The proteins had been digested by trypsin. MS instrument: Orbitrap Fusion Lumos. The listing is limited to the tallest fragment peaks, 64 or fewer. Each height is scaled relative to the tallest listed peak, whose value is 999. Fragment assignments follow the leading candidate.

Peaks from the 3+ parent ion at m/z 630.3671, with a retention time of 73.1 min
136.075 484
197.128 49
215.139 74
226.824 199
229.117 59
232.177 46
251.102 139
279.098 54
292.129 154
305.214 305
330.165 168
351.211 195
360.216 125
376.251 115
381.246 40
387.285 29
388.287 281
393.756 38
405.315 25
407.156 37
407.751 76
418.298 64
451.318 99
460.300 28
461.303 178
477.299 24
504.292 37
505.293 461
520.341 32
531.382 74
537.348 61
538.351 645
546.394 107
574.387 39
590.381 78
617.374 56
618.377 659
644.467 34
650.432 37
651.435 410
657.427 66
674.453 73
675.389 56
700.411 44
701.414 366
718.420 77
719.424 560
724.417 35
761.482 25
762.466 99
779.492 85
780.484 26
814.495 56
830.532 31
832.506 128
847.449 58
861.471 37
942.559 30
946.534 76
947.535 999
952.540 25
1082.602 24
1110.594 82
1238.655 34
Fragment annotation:
Imm-Y: 136.075
IT-H2O internal: 197.128
IT internal: 215.139
LD internal: 229.117
DY-CO internal: 251.102
DY internal: 279.098
YQ internal: 292.129
intact tag: 305.214
TLD internal: 330.165
b(1): 376.251
y(4)-H2O^2: 381.246
DYQ internal: 407.156
a(2): 477.299
b(2): 505.293
y(2)-H2O: 520.341
y(2): 538.351
LK(tmtpro) internal: 546.394
a(3): 590.381
b(3): 618.377
y(3): 651.435
QLK(tmtpro) internal: 674.453
b(4)-H2O: 701.414
b(4): 719.424
y(4)-H2O: 761.482
y(4)-NH3: 762.466
y(4): 779.492
b(5)-H2O: 814.495
b(5): 832.506
y(5): 942.559
b(6): 947.535
a(7): 1082.602
b(7): 1110.594
b(8): 1238.655
Candidates, best first:
#1 (tmtpro)-AEITLDYQLK(tmtpro)S (confidence 0.99)
Calculated mass: 1888.0803 Da
Backbone bonds with an ion: 9 of 10
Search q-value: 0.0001